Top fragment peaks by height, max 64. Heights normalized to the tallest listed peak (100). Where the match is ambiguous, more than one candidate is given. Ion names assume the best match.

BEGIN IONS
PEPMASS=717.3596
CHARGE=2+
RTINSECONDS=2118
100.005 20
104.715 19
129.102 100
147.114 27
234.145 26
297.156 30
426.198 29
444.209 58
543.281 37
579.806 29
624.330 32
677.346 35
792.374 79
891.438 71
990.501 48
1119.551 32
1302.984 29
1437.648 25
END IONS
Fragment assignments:
147.114  y_1 +K
234.145  y_2 +S
677.346  y_7
792.374  y_8 +D
891.438  y_9 +V
990.501  y_10 +V
1119.551  y_11 +E
624.330  y_12^2 +K
444.209  b_4
543.281  b_5 +V
129.102  y_1-H2O
297.156  b_3-H2O
426.198  b_4-H2O
Interpretation: ADKEVVDGGTVESK
Reliability: high
Mods: none
Theoretical neutral mass: 1432.7046 Da
Error: +0.1 ppm
Intensity explained: 83%
Cleavages seen: 8 of 13

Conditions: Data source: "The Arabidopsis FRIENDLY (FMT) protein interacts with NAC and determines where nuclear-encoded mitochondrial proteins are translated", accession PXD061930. Source species: Arabidopsis thaliana. Sample details: material: seedlings; time: 8 days growth, 6 h biotin labelling; medium: liquid medium; extract: streptavidin-purified biotinylated proteins, on-bead trypsin digest. Protease for the digest: trypsin. MS instrument: Q Exactive Plus.